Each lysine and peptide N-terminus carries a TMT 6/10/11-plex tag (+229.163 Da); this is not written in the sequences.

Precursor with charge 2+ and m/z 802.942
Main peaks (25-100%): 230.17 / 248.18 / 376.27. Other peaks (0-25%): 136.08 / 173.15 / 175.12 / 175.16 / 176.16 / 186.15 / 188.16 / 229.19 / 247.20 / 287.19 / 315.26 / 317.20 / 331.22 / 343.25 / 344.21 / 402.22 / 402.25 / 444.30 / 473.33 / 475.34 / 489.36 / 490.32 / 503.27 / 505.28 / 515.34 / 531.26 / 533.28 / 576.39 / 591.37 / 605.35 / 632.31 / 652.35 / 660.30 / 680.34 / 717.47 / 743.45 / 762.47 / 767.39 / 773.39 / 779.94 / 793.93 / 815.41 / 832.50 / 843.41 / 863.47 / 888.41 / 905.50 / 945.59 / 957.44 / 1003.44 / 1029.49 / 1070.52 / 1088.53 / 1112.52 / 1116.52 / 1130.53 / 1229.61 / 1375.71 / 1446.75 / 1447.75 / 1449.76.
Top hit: SSEFYWTVK [0.99]
Mods: only the fixed ones; Molecular formula: C71[13C]8H115N13[15N]2O20; Matched intensity: 44%; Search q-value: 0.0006; From protein: Larval serum protein 1 beta chain (Lsp1beta, P11996); Position in protein: 631-639; Neutral mass: 1603.869 Da; Order taken from the database: S2-E3
Peak identities: tag ion at 230.17; y1 at 376.27; b5 at 843.41; b4 at 680.34; b3 at 533.28; y3 at 576.39; b8 at 1229.61; y4 at 762.47; a5 at 815.41; b1 at 317.20; y2 at 475.34; b6 at 1029.49; p-H2O^2 at 793.93; b7 at 1130.53; a4 at 652.35; b7-H2O at 1112.52; imm Y at 136.08; a3 at 505.28

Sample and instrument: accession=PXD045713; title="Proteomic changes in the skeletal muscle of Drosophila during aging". Species of origin: Drosophila melanogaster. Sample conditions: run type: fraction series; strain: w1118; material: thorax (skeletal muscle), male; mixed conditions: age 1 week and 8 weeks; fraction: 1. Digestion protease: trypsin. Acquisition details: instrument Orbitrap Fusion, fragmentation HCD.